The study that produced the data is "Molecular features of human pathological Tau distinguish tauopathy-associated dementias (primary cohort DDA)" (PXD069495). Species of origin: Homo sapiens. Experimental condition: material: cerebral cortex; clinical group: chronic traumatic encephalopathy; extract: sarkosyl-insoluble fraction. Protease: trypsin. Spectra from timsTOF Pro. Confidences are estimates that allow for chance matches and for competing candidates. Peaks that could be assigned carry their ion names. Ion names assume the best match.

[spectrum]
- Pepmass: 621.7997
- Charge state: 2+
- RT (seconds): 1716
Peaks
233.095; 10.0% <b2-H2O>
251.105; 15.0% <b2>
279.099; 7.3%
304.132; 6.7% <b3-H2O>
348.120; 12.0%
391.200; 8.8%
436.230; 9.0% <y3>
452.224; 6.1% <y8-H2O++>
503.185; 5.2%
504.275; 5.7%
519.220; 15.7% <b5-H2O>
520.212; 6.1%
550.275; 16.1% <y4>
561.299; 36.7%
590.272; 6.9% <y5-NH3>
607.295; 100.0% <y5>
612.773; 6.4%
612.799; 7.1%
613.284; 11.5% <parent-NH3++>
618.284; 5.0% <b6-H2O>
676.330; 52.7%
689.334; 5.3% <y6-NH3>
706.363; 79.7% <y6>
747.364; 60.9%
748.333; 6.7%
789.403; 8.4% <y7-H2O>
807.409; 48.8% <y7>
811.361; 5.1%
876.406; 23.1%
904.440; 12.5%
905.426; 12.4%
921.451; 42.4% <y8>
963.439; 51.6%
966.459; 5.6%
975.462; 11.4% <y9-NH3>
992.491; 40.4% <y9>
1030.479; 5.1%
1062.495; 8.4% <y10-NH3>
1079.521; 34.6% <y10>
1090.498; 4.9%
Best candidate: YSANTVGNFNR
Certainty: near certain
Error: +4.8 ppm | Explained intensity: 59% | Backbone bonds with an ion: 8 of 10 | From protein: A-type potassium channel modulatory protein DPP6 (DPP6, P42658) | Protein positions: 515-525 | Neutral mass: 1241.585 Da | Residues the ladder does not order: F9-R11